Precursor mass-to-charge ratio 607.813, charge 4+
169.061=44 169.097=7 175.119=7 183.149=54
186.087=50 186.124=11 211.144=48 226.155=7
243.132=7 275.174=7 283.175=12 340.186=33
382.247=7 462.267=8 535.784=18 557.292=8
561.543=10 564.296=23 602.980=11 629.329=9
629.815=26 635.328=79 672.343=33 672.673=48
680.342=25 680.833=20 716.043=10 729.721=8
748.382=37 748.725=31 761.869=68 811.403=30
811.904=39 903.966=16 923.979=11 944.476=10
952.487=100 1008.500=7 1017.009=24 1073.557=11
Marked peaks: 175.119 (y1 +R), 462.267 (y4 +LSS), 535.784 (y9++), 564.296 (y10++ +G), 629.815 (y11++ +M), 680.342 (y12++ +T), 761.869 (y13++ +Y), 811.403 (y14++ +V), 903.966 (y15++ +K[Carbamidomethyl]), 602.980 (y15+++), 952.487 (y16++ +P), 635.328 (y16+++), 1017.009 (y17++ +E), 1073.557 (y18++ +L), 716.043 (y18+++), 748.382 (y19+++ +P), 561.543 (y19++++), 186.087 (b2 +GQ), 1008.500 (y17-NH3++), 169.061 (b2-NH3), 183.149 (internal PL-CO), 211.144 (internal PL), 243.132 (internal LE), 283.175 (internal PK[Carbamidomethyl]), 340.186 (internal PLE), 382.247 (internal PK[Carbamidomethyl]V), 811.904 (y14++ 13C)
Plausible peptides:
1. GQPLEPK[Carbamidomethyl]VYTMGPPREELSSR (favoured)
2. GQPLE[Carbamidomethyl]PKVYTMGPPREELSSR (outside chance)
Measured neutral mass: 2427.223 Da

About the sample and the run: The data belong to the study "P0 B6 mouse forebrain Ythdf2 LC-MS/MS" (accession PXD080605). Organism: Mus musculus. Recorded for this sample: strain: C57BL/6; material: forebrain; time: postnatal day 0; genotype: Mettl14 conditional knockout (Nestin-Cre); treatment: IgG control pull-down; extract: co-immunoprecipitation, in-gel digest. For digestion, trypsin was used. Precursors were fragmented using HCD; instrument: Q Exactive Plus.